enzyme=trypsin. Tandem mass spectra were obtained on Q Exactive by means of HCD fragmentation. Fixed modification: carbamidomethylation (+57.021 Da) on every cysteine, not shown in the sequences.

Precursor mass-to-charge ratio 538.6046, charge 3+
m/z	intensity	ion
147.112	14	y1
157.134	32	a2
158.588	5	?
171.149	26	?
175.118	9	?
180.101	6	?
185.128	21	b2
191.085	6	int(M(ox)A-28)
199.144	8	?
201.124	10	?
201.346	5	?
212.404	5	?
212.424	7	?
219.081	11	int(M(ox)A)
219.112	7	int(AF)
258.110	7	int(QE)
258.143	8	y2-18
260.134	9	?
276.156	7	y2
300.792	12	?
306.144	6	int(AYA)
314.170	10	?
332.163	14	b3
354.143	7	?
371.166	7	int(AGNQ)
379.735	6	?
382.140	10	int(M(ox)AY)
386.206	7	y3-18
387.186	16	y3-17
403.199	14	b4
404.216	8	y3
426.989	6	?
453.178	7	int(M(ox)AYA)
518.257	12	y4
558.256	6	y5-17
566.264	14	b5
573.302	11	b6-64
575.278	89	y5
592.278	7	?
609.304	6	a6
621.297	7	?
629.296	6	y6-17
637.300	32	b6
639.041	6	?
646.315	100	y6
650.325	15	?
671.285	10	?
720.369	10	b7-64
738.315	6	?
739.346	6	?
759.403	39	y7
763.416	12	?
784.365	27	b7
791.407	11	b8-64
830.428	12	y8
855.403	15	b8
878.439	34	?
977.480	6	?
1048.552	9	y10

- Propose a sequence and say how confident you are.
  ALM(ox)AYAFALAGNQEK
Conf.: confident, 99%
Could also be: none in contention

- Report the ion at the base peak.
  Peak m/z 646.315 -> y6: the last 6 residues (AGNQEK), charge 1+.

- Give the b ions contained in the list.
  b2, b3, b4, b5, b6, b7 and b8.

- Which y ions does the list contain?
  y1, y2, y3, y4, y5, y6, y7, y8 and y10.

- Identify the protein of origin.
  Alpha-1-inhibitor 3 (A1i3, P14046), residues 1151 to 1165 (shared; other genes: 2).